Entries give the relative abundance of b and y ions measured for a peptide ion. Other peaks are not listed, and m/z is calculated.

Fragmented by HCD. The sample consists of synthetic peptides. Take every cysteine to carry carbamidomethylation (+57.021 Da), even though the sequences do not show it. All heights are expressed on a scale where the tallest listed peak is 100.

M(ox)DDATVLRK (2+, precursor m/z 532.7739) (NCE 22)
687.451 (I=100)(y6) 263.070 (I=97)(b2) 378.097 (I=90)(b3) 616.414 (I=87)(y5) 401.743 (I=83)(y7²⁺) 802.478 (I=82)(y7) 416.298 (I=47)(y3) 459.721 (I=43)(b8²⁺)
449.134 (I=40)(b4) 515.366 (I=38)(y4) 918.435 (I=37)(b8) 147.113 (I=32)(y1) 917.505 (I=26)(y8) 303.214 (I=23)(y2) 550.181 (I=18)(b5)

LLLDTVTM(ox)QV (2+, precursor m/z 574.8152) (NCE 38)
227.175 (I=100)(b2) 118.086 (I=27)(y1) 246.145 (I=24)(y2) 393.180 (I=18)(y3) 494.228 (I=11)(y4) 556.334 (I=11)(b5)

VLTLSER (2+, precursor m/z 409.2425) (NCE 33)
605.325 (I=100)(y5) 175.119 (I=24)(y1) 391.194 (I=20)(y3) 504.278 (I=20)(y4) 718.409 (I=18)(y6) 213.160 (I=15)(b2) 314.207 (I=2)(b3)

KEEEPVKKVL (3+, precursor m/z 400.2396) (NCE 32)
132.102 (I=100)(y1) 487.360 (I=84)(y4) 342.244 (I=66)(y6²⁺) 516.230 (I=53)(b4) 359.265 (I=49)(y3) 683.481 (I=39)(y6) 535.808 (I=26)(y9²⁺) 586.429 (I=22)(y5)
231.170 (I=18)(y2) 840.446 (I=17)(b7) 387.187 (I=16)(b3) 613.283 (I=10)(b5) 712.351 (I=10)(b6) 258.145 (I=10)(b2) 812.524 (I=7)(y7) 484.774 (I=4)(b8²⁺)